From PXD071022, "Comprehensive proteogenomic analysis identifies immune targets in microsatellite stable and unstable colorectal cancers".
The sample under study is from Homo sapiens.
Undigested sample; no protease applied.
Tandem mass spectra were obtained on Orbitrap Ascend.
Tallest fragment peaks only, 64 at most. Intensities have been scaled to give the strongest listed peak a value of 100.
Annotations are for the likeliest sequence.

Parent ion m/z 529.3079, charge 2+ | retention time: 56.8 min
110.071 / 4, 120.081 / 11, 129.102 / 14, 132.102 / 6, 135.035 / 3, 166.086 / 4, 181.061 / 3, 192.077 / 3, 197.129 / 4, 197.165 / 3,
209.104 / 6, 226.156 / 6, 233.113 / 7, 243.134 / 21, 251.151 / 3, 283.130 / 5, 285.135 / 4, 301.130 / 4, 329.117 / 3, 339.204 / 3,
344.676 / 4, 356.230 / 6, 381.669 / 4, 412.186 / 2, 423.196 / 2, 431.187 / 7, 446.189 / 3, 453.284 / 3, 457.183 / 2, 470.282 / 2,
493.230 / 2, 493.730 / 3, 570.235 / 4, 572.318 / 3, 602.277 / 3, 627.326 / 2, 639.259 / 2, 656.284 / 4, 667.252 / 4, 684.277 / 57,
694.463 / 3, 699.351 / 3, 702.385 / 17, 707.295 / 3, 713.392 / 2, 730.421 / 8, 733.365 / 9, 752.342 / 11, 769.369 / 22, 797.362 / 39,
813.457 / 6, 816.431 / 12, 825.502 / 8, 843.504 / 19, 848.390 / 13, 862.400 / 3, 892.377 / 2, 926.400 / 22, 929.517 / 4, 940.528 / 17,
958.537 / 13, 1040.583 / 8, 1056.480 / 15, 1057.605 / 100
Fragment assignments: 233.11 = y2 | 339.20 = b3-NH3 | 356.23 = b3 | 453.28 = b4 | 694.46 = b6 | 702.39 = y6 | 816.43 = y7 | 825.50 = b7 | 929.52 = y8 | 940.53 = b8 | 1057.61 = prec
Assignment: KLNPKIMDV
Reliability: 90%
Modified residues: none | Molecular formula: C47H84N12O13S | Monoisotopic mass: 1056.6002 Da | Precursor error: +1.0 ppm | Intensity explained: 30% | Precursor neutral mass: 1056.601 Da | Order taken from the database: K5-I6